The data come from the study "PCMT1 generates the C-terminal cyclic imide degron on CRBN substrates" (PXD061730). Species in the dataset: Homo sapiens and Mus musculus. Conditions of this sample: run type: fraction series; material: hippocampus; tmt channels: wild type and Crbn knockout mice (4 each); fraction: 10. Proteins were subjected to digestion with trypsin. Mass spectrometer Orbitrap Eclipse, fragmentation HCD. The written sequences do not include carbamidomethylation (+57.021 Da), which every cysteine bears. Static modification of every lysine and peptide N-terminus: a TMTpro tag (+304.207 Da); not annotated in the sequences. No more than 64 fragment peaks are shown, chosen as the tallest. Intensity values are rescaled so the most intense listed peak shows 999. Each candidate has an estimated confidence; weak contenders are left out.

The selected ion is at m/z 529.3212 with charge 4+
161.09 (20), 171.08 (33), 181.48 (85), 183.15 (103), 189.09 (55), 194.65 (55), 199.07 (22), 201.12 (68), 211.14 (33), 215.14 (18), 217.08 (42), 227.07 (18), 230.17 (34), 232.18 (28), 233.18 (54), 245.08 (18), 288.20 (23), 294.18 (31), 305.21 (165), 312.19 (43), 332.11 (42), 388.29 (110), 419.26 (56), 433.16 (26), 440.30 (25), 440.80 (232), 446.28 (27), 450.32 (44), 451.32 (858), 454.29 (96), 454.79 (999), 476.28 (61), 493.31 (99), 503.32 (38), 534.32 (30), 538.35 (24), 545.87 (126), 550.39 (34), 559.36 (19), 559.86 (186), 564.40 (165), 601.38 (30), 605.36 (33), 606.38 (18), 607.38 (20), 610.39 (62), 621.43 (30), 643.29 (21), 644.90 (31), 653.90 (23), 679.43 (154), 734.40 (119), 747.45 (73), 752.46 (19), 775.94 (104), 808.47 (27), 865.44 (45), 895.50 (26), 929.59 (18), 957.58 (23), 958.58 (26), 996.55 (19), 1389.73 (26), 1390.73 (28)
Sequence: NGKPITSEDIK (99%)
Formula: C75[13C]21H163N17[15N]6O28; Precursor mass error: -0.4 ppm; Explained intensity: 68%; Order not fixed by the main ion series: none
Labelled peaks: 161.09 internal-TS-CO, 171.08 internal-TS-H2O, 183.15 internal-PI-CO, 189.09 internal-TS, 199.07 internal-SE-H2O, 211.14 internal-PI, 215.14 internal-IT, 217.08 internal-SE, 227.07 internal-ED-H2O, 245.08 internal-ED, 294.18 internal-PIT-H2O, 305.21 intact tag, 312.19 internal-PIT, 332.11 internal-SED, 419.26 b1, 433.16 internal-TSED, 446.28 b3-NH3++, 451.32 y1, 454.79 b3++, 476.28 b2, 503.32 b4++, 559.86 b5++, 564.40 y2, 601.38 b6-H2O++, 610.39 b6++, 643.29 internal-PITSED, 644.90 b7-H2O++, 653.90 b7++, 679.43 y3, 775.94 b9++, 808.47 y4, 895.50 y5, 996.55 y6